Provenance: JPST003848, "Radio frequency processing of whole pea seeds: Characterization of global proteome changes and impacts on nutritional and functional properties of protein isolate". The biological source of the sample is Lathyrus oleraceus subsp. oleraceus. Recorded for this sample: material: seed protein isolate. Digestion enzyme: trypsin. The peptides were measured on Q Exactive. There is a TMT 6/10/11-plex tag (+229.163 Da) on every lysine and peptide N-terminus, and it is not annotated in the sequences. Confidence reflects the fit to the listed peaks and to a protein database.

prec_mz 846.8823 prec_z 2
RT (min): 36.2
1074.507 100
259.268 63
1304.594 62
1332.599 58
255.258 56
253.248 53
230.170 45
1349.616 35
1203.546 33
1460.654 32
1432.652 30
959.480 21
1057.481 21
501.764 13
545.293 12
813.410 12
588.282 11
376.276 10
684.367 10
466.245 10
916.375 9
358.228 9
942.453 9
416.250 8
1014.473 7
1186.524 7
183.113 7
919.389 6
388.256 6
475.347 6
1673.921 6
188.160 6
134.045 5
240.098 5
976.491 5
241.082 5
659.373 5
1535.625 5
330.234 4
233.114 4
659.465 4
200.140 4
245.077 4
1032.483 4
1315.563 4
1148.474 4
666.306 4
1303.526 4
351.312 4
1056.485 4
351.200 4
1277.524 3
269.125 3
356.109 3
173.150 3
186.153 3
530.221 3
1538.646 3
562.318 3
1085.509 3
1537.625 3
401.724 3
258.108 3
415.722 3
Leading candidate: WEREEDEEQVD (0.99)
Formula: C68[13C]4H106N17[15N]O29
Calculated mass: 1691.7478 Da
Precursor error: +1.3 ppm
Intensity explained: 55%
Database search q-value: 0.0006
Neutral mass: 1691.750 Da
Specificity: one end was not made by the enzyme
Order not shown by the fragments: R3-E5
Interpreted peaks: 134.045: y_1; 233.114: y_2; 1148.474: y_9; 1277.524: y_10; 416.250: b_1; 545.293: b_2; 959.480: b_5; 1074.507: b_6; 1203.546: b_7; 1332.599: b_8; 1460.654: b_9; 684.367: b_3-NH3; 813.410: b_4-NH3; 942.453: b_5-NH3; 1057.481: b_6-NH3; 1186.524: b_7-NH3; 1315.563: b_8-NH3; 388.256: a_1; 1304.594: a_8; 1432.652: a_9; 530.221: internal REED; 230.170: cleaved tag